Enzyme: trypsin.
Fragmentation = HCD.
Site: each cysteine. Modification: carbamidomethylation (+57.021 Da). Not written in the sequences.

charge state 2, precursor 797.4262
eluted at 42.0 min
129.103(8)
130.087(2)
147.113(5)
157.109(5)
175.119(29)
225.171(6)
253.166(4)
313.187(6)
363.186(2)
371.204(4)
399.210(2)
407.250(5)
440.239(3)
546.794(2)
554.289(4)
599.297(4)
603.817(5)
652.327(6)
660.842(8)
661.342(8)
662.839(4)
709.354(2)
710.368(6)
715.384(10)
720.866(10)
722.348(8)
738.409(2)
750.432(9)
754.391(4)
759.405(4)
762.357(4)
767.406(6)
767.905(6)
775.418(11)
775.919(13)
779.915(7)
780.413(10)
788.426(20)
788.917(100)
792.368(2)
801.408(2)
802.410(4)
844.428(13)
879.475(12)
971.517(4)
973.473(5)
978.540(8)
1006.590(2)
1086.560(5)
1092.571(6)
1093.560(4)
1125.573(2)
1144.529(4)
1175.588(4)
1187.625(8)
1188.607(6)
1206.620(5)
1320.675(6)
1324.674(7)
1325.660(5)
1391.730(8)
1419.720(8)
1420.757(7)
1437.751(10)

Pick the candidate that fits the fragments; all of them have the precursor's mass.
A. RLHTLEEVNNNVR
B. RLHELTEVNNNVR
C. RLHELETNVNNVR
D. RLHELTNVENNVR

A

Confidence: 0.99
Annotated peaks: 175.119 = y1 +R, 715.384 = y6, 844.428 = y7 +E, 973.473 = y8 +E, 1086.560 = y9 +L, 1187.625 = y10 +T, 1324.674 = y11 +H, 662.839 = y11++, 1437.751 = y12 +L, 407.250 = b3 +RLH, 750.432 = b6 +TLE, 879.475 = b7 +E, 440.239 = b7++, 978.540 = b8 +V, 1092.571 = b9 +N, 546.794 = b9++, 1206.620 = b10 +N, 603.817 = b10++, 1320.675 = b11 +N, 660.842 = b11++, 1419.720 = b12 +V, 710.368 = b12++, 157.109 = y1-H2O, 371.204 = y3-NH3, 599.297 = y5-NH3, 253.166 = b2-NH3, 1188.607 = b10-H2O, 652.327 = b11-NH3++, 788.426 = precursor-H2O++, 788.917 = precursor-NH3++, 661.342 = b11++ iso1